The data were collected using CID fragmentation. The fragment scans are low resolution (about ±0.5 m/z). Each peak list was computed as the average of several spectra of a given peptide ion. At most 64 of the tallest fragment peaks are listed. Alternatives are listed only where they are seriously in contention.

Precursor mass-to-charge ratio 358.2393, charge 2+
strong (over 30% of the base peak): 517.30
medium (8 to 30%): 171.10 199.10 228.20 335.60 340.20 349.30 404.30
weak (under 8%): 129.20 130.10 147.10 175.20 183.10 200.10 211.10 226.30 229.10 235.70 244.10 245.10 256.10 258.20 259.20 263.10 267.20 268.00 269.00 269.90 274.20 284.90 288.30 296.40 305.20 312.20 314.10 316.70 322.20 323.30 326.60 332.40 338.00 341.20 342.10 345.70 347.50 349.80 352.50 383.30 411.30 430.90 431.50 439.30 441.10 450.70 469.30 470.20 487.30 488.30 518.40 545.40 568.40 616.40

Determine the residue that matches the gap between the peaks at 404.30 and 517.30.
Between the peaks lies a gap of 113.00, matching leucine or isoleucine (L/I), for which the residue mass is 113.08.

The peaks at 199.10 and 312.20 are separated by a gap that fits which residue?
The gap is 113.10, which matches leucine or isoleucine (L/I), residue mass 113.08.

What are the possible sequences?
1) VVLGSLK, secure, 98%

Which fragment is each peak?
147.10 -> y1, 404.30 -> y4, 517.30 -> y5, 616.40 -> y6, 199.10 -> b2, 312.20 -> b3, 171.10 -> a2, 349.30 -> p-H2O++, 518.40 -> y5 isotope